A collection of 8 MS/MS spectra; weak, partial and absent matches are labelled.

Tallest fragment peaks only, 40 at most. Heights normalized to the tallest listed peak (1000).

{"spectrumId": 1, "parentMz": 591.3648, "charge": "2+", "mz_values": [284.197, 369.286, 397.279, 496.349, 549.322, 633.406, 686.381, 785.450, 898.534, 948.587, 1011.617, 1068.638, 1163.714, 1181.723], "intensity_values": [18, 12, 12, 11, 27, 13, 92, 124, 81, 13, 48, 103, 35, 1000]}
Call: IGLIVHK[hydroxyisobutyryl]TSK
Est. probability: 85%
Formula: C54H96N14O15
Matched peaks: 284.20: b(3) | 369.29: a(4) | 397.28: b(4) | 496.35: b(5) | 549.32: y(4) | 633.41: b(6) | 686.38: y(5) | 785.45: y(6) | 898.53: y(7) | 948.59: b(8) | 1011.62: y(8) | 1068.64: y(9) | 1181.72: parent

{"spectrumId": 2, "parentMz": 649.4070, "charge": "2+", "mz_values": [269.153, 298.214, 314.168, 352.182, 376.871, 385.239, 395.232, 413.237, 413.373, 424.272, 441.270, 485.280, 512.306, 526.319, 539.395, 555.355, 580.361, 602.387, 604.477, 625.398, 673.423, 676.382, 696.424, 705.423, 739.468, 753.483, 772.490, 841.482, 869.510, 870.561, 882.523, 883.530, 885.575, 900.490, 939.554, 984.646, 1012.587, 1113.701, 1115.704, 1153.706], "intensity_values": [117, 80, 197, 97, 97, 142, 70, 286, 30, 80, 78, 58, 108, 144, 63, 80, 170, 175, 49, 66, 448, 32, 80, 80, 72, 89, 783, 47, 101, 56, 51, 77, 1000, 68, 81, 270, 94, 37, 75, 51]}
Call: ALEVLVAK[Carboxymethyl]GLVK
Est. probability: 75%
Matched peaks: 314.17: b(3) | 395.23: b(4)-H2O | 413.24: b(4) | 441.27: int. EVLV | 526.32: b(5) | 602.39: y(5) | 625.40: b(6) | 673.42: y(6) | 696.42: b(7) | 772.49: y(7) | 882.52: b(8) | 885.58: y(8) | 939.55: b(9) | 984.65: y(9) | 1113.70: y(10)

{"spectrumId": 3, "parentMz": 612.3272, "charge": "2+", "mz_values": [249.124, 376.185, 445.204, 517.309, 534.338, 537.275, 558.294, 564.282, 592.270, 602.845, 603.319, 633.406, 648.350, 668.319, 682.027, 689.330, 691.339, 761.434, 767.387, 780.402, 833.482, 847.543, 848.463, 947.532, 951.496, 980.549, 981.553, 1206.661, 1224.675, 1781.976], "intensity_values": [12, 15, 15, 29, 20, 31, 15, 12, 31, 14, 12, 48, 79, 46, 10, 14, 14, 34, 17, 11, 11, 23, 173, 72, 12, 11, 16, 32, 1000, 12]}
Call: EFVSIMK[hydroxyisobutyryl]QR
Est. probability: 90%
Formula: C54H90N14O16S
Matched peaks: 249.12: a(2) | 376.19: b(3) | 445.20: b(4)-H2O | 517.31: y(3) | 558.29: b(5)-H2O | 603.32: parent-H2O^2+ | 648.35: y(4) | 689.33: b(6)-H2O | 761.43: y(5) | 848.46: y(6) | 947.53: y(7)

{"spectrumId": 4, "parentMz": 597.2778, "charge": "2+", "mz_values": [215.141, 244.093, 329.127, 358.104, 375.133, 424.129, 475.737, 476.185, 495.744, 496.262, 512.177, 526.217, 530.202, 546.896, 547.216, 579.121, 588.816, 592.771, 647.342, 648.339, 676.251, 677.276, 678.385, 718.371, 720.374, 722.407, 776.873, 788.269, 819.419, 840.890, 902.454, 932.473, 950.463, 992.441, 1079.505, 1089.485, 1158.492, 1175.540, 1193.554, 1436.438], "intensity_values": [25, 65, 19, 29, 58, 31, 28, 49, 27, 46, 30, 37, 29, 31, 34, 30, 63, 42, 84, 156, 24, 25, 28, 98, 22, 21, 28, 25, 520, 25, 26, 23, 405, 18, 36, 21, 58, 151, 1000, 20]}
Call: NEMTAEEK[hydroxyisobutyryl]R
Est. probability: 85%
Formula: C47H80N14O20S
Matched peaks: 244.09: b(2) | 358.10: b(3)-NH3 | 375.13: b(3) | 475.74: y(7)^2+ | 476.19: b(4) | 530.20: b(5)-NH3 | 547.22: b(5) | 647.34: y(4) | 676.25: b(6) | 718.37: y(5) | 788.27: b(7)-NH3 | 819.42: y(6) | 950.46: y(7) | 1079.51: y(8) | 1193.55: parent

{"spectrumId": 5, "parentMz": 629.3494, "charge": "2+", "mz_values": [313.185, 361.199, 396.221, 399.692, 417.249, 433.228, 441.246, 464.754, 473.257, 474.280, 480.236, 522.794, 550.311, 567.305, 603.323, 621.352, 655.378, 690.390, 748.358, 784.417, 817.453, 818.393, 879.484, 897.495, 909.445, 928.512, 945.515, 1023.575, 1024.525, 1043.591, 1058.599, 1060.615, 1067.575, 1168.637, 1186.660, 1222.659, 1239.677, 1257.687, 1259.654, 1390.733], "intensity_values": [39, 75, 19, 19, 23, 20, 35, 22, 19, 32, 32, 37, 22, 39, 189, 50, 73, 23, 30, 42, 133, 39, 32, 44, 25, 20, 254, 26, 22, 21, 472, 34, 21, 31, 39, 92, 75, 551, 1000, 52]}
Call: AQIQK[hydroxyisobutyryl]ELWR
Est. probability: 90%
Formula: C57H92N16O16
Matched peaks: 313.19: b(3) | 361.20: y(2) | 441.25: b(4) | 464.75: y(6)-NH3^2+ | 473.26: y(6)^2+ | 474.28: y(3) | 603.32: y(4) | 655.38: b(5) | 784.42: b(6) | 817.45: y(5) | 879.48: b(7)-H2O | 897.50: b(7) | 945.52: y(6) | 1058.60: y(7) | 1168.64: y(8)-H2O | 1186.66: y(8) | 1257.69: parent

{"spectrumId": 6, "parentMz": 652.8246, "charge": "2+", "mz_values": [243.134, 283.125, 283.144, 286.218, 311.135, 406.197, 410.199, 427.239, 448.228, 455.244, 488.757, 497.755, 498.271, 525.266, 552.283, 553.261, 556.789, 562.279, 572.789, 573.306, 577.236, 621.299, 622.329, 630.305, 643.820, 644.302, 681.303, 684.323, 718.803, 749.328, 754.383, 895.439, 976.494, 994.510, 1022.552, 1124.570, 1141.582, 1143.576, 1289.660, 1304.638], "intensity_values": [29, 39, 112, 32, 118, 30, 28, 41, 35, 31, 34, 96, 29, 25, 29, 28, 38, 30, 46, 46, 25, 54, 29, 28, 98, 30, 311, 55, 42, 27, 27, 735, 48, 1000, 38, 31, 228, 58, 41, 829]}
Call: YFVK[hydroxyisobutyryl]EFEEK
Est. probability: 90%
Formula: C63H89N11O19
Matched peaks: 283.14: a(2) | 311.14: b(2) | 448.23: y(6)^2+ | 488.76: y(7)-H2O^2+ | 497.76: y(7)^2+ | 562.28: y(8)-H2O^2+ | 643.82: parent-H2O^2+ | 644.30: parent-NH3^2+ | 681.30: y(5) | 895.44: y(6) | 976.49: y(7)-H2O | 994.51: y(7) | 1124.57: y(8)-NH3 | 1141.58: y(8) | 1304.64: parent

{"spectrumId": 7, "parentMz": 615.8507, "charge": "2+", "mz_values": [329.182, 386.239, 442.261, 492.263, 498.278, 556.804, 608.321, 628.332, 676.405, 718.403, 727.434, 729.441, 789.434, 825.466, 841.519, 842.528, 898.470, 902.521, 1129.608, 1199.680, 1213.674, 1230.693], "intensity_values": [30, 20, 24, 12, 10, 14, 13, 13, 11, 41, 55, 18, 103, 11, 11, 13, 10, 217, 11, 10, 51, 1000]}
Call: K[Lactyl]QLADETLLK
Est. probability: 40%
Matched peaks: 329.18: b(2) | 442.26: b(3) | 628.33: b(5) | 718.40: y(6) | 789.43: y(7) | 902.52: y(8) | 1230.69: parent

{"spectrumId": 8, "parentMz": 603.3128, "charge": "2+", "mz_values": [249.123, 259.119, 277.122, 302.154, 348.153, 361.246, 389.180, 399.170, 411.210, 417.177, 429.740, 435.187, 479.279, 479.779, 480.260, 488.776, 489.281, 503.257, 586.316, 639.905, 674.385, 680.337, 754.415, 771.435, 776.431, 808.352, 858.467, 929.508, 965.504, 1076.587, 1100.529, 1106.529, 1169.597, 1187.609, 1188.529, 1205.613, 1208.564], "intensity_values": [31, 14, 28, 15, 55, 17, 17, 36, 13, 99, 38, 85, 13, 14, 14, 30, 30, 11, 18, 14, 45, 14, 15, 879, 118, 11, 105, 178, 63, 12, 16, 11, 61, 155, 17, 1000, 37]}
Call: EFASPGQQK[hydroxyisobutyryl]K
Est. probability: 90%
Formula: C53H84N14O18
Matched peaks: 249.12: a(2) | 277.12: b(2) | 348.15: b(3) | 361.25: y(2) | 417.18: b(4)-H2O | 429.74: y(7)^2+ | 435.19: b(4) | 674.39: y(5) | 754.42: y(6)-NH3 | 771.44: y(6) | 858.47: y(7) | 929.51: y(8) | 1076.59: y(9) | 1205.61: parent

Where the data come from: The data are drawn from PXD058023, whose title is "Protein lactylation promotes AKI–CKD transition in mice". Material from Mus musculus was analysed. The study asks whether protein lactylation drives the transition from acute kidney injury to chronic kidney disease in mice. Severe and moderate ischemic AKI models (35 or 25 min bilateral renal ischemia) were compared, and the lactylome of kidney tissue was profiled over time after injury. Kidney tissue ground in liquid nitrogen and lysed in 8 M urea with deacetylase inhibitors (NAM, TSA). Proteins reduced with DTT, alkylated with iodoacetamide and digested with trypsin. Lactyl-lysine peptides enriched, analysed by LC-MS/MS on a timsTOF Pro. Cleavage enzyme: trypsin. The mass spectrometer was timsTOF Pro. Peaks come from MaxQuant's processed lists, in which most multiply charged fragments are given as 1+.